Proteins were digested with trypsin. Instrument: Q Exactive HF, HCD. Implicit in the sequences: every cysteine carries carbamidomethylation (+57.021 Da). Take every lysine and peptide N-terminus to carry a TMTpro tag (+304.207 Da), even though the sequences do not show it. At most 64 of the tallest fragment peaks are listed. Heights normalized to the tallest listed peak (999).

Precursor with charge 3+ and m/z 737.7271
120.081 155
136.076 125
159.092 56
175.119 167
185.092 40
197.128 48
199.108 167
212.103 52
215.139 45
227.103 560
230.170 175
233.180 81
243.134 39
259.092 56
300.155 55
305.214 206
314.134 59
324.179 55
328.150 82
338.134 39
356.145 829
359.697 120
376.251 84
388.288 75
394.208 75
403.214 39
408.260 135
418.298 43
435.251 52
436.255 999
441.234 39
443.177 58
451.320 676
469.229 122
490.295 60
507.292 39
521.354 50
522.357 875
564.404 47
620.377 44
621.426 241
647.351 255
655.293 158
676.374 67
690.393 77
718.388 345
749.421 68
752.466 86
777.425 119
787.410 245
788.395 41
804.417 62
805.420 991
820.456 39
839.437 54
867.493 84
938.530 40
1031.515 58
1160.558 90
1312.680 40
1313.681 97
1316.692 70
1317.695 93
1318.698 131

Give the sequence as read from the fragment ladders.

Taking the precursor at m/z 737.7271 with its charge of 3+, we get a neutral mass of 2210.159 Da.

The y ions, taken from the C-terminus, build up from water plus a proton (19.018):
y1 451.320: +432.302 = K(+304.21)
y2 522.357: +71.037 = A
y3 621.426: +99.069 = V
y4 752.466: +131.040 = M
y5 867.493: +115.027 = D
y6 938.530: +71.037 = A
Last y ion to whole peptide (MH+): 1272.64 = a gap that this step does not resolve

Beginning at a proton (1.007), read the b ions from the N-terminus:
b1 436.255: +435.248 = M with the terminal +304.21
b3 647.351: +211.096 = a gap that could be N + P
b4 718.388: +71.037 = A
b5 805.420: +87.032 = S
b7 1031.515: +226.095 = a gap that could be E + P
b8 1160.558: +129.043 = E

Across the two ladders, b 1160.558 to the complement of y 938.530: 113.09 = L/I

Reading, N- to C-terminus: M<gap 211.096>AS<gap 226.095>ELADMVAK (unresolved stretches are given as masses). L is written for L/I.

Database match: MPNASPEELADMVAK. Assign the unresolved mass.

PN weighs 211.096, for the gap of 211.096.
PE weighs 226.095, for the gap of 226.095.
The whole peptide comes to 2210.157 Da, against 2210.159 measured.

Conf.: 0.99
Peak identities: int. SP 185.092; int. PE-CO 199.108; int. PN 212.103; int. EL-CO 215.139; int. PE 227.103; int. EL 243.134; int. EE 259.092; int. LAD 300.155; whole tag 305.214; int. SPE 314.134; int. PEE-H2O 338.134; int. PEE 356.145; a1 408.260; b1 436.255; int. SPEE 443.177; y1 451.320; int. PEEL 469.229; y2 522.357; y3 621.426; b3 647.351; int. PEELAD 655.293; a4 690.393; b4 718.388; y4 752.466; a5 777.425; b5-H2O 787.410; b5-NH3 788.395; b5 805.420; y5 867.493; y6 938.530; b7 1031.515; b8 1160.558